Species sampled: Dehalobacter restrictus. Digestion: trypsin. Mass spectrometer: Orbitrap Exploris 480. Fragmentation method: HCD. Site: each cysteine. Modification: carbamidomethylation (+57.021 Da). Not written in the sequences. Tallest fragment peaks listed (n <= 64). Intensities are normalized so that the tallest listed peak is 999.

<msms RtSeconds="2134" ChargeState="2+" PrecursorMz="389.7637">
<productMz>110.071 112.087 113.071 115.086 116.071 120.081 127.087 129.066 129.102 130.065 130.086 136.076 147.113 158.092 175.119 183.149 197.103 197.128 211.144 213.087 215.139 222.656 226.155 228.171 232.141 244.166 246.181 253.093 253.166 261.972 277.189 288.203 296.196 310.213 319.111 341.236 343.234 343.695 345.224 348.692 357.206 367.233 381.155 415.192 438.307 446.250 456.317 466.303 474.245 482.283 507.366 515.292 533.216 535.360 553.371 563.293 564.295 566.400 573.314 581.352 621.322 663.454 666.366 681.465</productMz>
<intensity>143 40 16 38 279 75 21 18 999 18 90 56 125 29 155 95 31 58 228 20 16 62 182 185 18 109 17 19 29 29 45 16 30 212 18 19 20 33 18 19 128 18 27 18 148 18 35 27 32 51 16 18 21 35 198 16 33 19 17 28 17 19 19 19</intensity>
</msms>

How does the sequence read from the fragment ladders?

The precursor is at m/z 389.7637, its charge is 2+, and its neutral mass is 777.513 Da.

y ladder from the C-terminus, baseline water + proton = 19.018:
y1 116.071: +97.053 = P
y2 244.166: +128.095 = K
y3 343.234: +99.068 = V
y4 456.317: +113.083 = L/I
y5 553.371: +97.054 = P
y6 681.465: +128.094 = K
Delta (MH+ - last y): 97.06 = P

b ions read from the N-terminal end; the starting point is a proton (1.007):
b2 226.155: +225.148 = possibly K + P
b ion 535.360: +309.205 = a gap, left open
b ion 663.454: +128.094 = K
Last b ion to whole peptide (MH+, less water): 97.06 = P

The matched peptide is PKPIVKP, calculated mass 777.511 Da. The mass differences alone cannot distinguish L from I.

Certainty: almost certain, 99%
Labelled peaks:
116.071  y1
226.155  b2
244.166  y2
277.189  y5²⁺
310.213  internal PIV
341.236  y6²⁺
343.234  y3
438.307  y4-H2O
456.317  y4
507.366  a5
535.360  b5
553.371  y5
663.454  b6
681.465  y6